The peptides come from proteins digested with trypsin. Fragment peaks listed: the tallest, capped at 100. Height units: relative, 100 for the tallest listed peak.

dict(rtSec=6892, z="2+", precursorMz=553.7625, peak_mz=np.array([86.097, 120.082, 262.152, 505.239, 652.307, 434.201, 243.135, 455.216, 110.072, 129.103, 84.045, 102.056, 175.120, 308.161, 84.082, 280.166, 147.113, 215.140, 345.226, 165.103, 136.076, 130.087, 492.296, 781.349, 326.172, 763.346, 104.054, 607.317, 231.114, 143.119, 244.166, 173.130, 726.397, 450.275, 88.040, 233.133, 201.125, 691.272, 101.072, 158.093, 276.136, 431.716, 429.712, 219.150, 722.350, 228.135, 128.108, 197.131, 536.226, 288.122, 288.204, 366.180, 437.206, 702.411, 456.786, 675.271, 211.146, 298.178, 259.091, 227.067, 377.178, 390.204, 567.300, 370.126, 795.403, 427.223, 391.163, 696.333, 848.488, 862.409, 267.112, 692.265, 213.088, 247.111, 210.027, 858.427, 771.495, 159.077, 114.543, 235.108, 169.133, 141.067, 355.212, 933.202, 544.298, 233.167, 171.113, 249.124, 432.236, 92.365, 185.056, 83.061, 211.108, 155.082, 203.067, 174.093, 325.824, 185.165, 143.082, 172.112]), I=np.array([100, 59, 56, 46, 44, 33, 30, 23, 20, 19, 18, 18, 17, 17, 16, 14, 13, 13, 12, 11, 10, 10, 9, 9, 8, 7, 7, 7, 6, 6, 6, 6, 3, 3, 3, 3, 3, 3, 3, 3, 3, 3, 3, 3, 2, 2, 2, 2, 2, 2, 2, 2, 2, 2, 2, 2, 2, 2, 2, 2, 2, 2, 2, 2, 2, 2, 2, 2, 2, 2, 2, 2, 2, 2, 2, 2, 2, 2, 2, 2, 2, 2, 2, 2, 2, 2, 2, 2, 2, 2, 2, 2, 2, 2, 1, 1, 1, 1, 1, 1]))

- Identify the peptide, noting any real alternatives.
  [-17.0265]-QTLEFAGDSR
Reliability: very likely, 90%

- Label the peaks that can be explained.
  84.045: a1, 86.097: immonium L/I, 88.040: immonium D, 101.072: immonium Q, 102.056: immonium E, 120.082: immonium F, 158.093: y1-NH3, 175.120: y1, 185.056: int. DS-H2O, 197.131: int. TL-H2O, 203.067: int. DS, 213.088: b2, 215.140: int. TL, 243.135: int. LE, 262.152: y2, 276.136: int. FAG, 298.178: a3, 308.161: b3-H2O, 326.172: b3, 377.178: y3, 390.204: int. LEF, 391.163: int. FAGD, 427.223: a4, 434.201: y4, 437.206: b4-H2O, 455.216: b4, 505.239: y5, 652.307: y6, 763.346: y7-H2O, 781.349: y7

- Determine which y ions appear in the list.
  y1, y2, y3, y4, y5, y6 and y7.

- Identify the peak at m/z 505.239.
  The peak at m/z 505.239 is assigned to y5, which represents the last 5 residues (AGDSR), charge 1+.

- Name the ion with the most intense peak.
  The m/z 86.097 peak is immonium L/I, meaning the immonium ion of leucine or isoleucine.